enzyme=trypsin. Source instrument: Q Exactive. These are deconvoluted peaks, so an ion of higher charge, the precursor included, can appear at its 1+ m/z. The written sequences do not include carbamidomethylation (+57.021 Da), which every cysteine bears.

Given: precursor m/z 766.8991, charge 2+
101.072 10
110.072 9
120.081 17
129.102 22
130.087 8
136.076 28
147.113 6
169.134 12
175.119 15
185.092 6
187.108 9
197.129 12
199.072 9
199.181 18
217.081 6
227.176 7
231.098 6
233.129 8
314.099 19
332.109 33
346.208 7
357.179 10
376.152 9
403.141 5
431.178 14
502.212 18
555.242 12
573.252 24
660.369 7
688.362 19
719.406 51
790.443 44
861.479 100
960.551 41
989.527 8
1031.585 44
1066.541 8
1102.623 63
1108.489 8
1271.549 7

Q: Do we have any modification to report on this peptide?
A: No, none to report.

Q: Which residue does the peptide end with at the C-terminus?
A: The residue is arginine (R).

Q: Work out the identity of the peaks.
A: 175.12 is y1 +R, 719.41 is y7, 790.44 is y8 +A, 861.48 is y9 +A, 960.55 is y10 +V, 1031.59 is y11 +A, 1102.62 is y12 +A, 217.08 is b2 +DT, 332.11 is b3 +D, 431.18 is b4 +V, 502.21 is b5 +A, 573.25 is b6 +A, 199.07 is b2-18, 314.10 is b3-18, 555.24 is b6-18, 357.18 is internal-DVAA

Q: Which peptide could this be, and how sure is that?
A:
1. DTDVAAVAAGTTLATR (99%)